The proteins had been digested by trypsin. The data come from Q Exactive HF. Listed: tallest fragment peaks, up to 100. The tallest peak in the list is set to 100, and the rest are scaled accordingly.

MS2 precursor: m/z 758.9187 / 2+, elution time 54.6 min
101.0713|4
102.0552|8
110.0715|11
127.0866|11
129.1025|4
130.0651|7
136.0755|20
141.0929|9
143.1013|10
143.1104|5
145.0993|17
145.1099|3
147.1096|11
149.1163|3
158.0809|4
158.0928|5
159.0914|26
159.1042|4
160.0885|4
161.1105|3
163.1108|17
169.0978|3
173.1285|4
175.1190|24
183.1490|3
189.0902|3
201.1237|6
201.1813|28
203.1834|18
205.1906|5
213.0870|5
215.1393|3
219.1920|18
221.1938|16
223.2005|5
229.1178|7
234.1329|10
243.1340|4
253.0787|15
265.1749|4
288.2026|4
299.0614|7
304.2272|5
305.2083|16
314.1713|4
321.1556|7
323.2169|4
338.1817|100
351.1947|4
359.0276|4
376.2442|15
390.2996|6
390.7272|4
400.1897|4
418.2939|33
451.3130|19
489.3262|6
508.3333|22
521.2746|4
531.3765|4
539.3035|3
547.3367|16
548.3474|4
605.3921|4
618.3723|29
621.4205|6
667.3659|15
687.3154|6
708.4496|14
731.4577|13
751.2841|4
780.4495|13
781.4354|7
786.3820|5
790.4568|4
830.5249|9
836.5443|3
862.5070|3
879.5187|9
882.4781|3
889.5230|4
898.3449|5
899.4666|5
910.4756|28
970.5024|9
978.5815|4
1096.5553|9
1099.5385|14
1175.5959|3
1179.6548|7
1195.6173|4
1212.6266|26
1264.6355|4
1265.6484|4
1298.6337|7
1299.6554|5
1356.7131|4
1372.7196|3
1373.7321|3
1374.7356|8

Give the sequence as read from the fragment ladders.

Neutral mass 1515.823 Da (precursor m/z 758.9187, 2+).

y series, reading in from the C-terminus, initial value water plus a proton (19.018):
y1 175.1190: +156.1012 = R
y2 338.1817: +163.0627 = Y
y? 687.3154: +349.1337 = a gap consistent with W + Y
y? 786.3820: +99.0666 = V
y? 899.4666: +113.0846 = L/I
y? 970.5024: +71.0358 = A
y? 1099.5385: +129.0361 = E
Whole peptide (MH+) minus the last y ion: 417.29 = L/I with the terminal +304.21

Reading the b ions from the N-terminus, with a proton (1.007) as the start:
b1 418.2939: +417.2866 = L/I with the terminal +304.21
b2 547.3367: +129.0428 = E
b3 618.3723: +71.0356 = A
b4 731.4577: +113.0854 = L/I
b5 830.5249: +99.0672 = V
b? 1179.6548: +349.1299 = a gap consistent with W + Y
The gap from the last b ion to the whole peptide (MH+, less water) is 319.16, which corresponds to a gap consistent with R + Y

So far the sequence reads (itraq8)-LEALV[349.1299 Da]YR, with masses in place of the unread parts. L is written for L/I.

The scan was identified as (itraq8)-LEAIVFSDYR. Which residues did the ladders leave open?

FSD weighs 349.127, for the gap of 349.1299.
Peptide mass: 1515.824 Da (calculated).

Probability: 99%
Fragment matches: 338.18 is y2+, 418.29 is b1+, 618.37 is b3+, 175.12 is y1+, 136.08 is Y immonium, 547.34 is b2+, 1099.54 is y9+, 731.46 is b4+, 830.52 is b5+, 970.50 is y8+, 102.06 is E immonium, 321.16 is y2-NH3+, 1179.65 is b8+, 390.30 is a1+, 687.32 is y5+, 786.38 is y6+, 899.47 is y7+, 158.09 is y1-NH3+, 314.17 is int(EAI)